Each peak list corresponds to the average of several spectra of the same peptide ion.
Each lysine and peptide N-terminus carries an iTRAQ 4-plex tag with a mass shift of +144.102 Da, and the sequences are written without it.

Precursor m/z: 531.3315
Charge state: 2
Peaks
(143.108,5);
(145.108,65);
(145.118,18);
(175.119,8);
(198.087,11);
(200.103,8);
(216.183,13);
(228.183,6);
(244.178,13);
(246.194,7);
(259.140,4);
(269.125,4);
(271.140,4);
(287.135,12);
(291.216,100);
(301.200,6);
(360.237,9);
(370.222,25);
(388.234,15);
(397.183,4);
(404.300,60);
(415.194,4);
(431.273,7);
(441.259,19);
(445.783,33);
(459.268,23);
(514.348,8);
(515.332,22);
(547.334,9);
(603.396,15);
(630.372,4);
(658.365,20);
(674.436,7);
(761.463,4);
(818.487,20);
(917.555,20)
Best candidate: VGSAAQLK [50%]; alternatively VGSAAQIK [50%]
The sequence fits with Ile and with Leu.
Fragment annotation (first sequence): 291.216 is y1 | 404.300 is y2 | 603.396 is y4 | 674.436 is y5 | 761.463 is y6 | 818.487 is y7 | 244.178 is b1 | 301.200 is b2 | 388.234 is b3 | 459.268 is b4 | 658.365 is b6 | 514.348 is y3-H2O | 515.332 is y3-NH3 | 370.222 is b3-H2O | 441.259 is b4-H2O | 216.183 is a1 | 360.237 is a3 | 431.273 is a4 | 630.372 is a6 | 200.103 is int. AQ | 271.140 is int. AAQ | 287.135 is int. GSAA | 145.108 is tag ion

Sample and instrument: Sampled organism(s): Arabidopsis thaliana. Fragmentation method: HCD.